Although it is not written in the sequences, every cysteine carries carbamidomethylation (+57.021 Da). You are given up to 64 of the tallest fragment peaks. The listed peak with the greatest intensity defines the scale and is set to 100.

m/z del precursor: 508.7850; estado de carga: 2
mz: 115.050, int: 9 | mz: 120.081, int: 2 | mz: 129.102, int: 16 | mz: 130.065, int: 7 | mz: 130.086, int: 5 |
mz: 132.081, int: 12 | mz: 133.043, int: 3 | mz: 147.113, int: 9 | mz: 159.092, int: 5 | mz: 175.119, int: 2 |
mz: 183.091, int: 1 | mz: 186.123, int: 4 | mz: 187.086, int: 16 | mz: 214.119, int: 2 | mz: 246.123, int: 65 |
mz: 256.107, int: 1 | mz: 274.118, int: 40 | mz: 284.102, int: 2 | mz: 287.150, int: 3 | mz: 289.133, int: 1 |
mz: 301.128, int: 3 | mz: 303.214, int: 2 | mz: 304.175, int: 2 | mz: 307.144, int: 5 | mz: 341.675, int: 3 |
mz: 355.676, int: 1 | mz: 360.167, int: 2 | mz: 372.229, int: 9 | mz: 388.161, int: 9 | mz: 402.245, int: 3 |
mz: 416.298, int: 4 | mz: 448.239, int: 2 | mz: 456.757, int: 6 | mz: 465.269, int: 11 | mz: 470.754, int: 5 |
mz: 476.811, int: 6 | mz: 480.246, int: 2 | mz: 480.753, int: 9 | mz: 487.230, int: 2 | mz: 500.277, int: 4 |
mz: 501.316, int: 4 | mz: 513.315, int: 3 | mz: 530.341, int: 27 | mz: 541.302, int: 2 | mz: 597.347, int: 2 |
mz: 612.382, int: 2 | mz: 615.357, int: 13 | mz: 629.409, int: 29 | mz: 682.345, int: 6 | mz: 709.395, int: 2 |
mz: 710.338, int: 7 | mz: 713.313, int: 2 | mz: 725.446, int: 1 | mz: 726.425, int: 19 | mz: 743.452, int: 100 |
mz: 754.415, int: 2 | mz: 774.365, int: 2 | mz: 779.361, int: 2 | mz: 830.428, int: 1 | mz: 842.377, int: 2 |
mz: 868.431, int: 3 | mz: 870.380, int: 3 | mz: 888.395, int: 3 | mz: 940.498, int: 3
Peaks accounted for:
* 743.452 = y_6+
* 246.123 = a_2+
* 274.118 = b_2+
* 629.409 = y_5+
* 530.341 = y_4+
* 726.425 = y_6-NH3+
* 129.102 = y_1-H2O+
* 465.269 = y_7++
* 372.229 = y_6++
* 147.113 = y_1+
* 388.161 = b_3+
* 456.757 = y_7-NH3++
* 159.092 = W immonium
* 130.086 = y_1-NH3+
* 416.298 = y_3+
* 500.277 = precursor-NH3++
* 186.123 = internal NV-CO
* 513.315 = y_4-NH3+
* 301.128 = internal WN
* 303.214 = y_2+
* 487.230 = b_4+
* 360.167 = a_3+
* 612.382 = y_5-NH3+
* 214.119 = internal NV
* 256.107 = b_2-H2O+
Suggested sequence: SWNVNLRK
Match probability: 99%
Competing matches: none found
PTMs: none; Molecular formula: C45H73N15O12; Error: -0.9 ppm; Matched intensity: 71%; Precursor neutral mass: 1015.555 Da

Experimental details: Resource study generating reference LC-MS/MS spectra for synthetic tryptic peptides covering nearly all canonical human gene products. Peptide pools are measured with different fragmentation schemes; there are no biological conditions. The sample: run type: standard. Peptide fragmentation: HCD. Sample: chemically synthesised peptides.